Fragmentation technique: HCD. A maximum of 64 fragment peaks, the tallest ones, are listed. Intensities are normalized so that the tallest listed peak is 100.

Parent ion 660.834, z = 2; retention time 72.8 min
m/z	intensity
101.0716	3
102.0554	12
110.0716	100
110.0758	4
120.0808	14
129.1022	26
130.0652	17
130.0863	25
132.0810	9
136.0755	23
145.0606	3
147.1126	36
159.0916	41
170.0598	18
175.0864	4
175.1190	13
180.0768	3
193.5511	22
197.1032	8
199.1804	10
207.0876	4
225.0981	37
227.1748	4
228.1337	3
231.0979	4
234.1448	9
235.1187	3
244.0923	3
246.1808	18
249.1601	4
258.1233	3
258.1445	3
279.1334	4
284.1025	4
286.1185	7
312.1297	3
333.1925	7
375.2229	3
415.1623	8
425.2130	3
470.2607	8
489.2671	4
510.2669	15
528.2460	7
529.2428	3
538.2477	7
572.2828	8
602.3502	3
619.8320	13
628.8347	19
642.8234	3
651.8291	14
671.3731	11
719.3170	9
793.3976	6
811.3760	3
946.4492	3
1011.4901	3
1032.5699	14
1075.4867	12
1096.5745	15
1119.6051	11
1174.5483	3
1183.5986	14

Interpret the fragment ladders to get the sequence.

Given a precursor m/z of 660.834 and a charge of 2+, the neutral mass equals 1319.653 Da.

y-ion series, C-terminus onward, starting at 19.018 (water plus a proton):
y1 147.1126: +128.0948 = K
y2 246.1808: +99.0682 = V
y3 375.2229: +129.0421 = E
y4 489.2671: +114.0442 = N
y5 602.3502: +113.0831 = L/I
y(n) 1096.5745: +494.2243 = residues not identified by this step
y(n) 1183.5986: +87.0241 = S
Between the last y ion and the whole peptide (MH+): 137.06 = H

b series | from N-terminus | start H+ (1.007):
b2 225.0981: +224.0908 = a mass that would fit H + S
b3 312.1297: +87.0316 = S
b4 425.2130: +113.0833 = L/I
b5 572.2828: +147.0698 = F
b6 719.3170: +147.0342 = M(+15.99)
b8 946.4492: +227.1322 = a mass that would fit A + R, or L/I + N, or Q + V
b9 1075.4867: +129.0375 = E
b10 1174.5483: +99.0616 = V
Beyond the last b ion, up to the whole peptide (MH+, less water): 128.10 = K

The matched peptide reads HSSLFM[Oxidation]LNEVK and has a calculated mass of 1319.654 Da. Note that the steps do not separate L from I.

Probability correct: 99%
What each peak is: {"102.0554": "immonium E", "110.0716": "immonium H", "120.0808": "immonium F", "129.1022": "y1-H2O", "130.0863": "y1-NH3", "147.1126": "y1", "197.1032": "a2", "207.0876": "b2-H2O", "225.0981": "b2", "228.1337": "int(LN)", "244.0923": "int(NE)", "246.1808": "y2", "312.1297": "b3", "375.2229": "y3", "425.2130": "b4", "489.2671": "y4", "529.2428": "b9-H2O++", "538.2477": "b9++", "572.2828": "b5", "602.3502": "y5", "628.8347": "prec-CH4SO++", "651.8291": "prec-H2O++", "719.3170": "b6", "946.4492": "b8", "1011.4901": "b9-CH4SO", "1032.5699": "y9-CH4SO", "1075.4867": "b9", "1096.5745": "y9", "1119.6051": "y10-CH4SO", "1174.5483": "b10", "1183.5986": "y10"}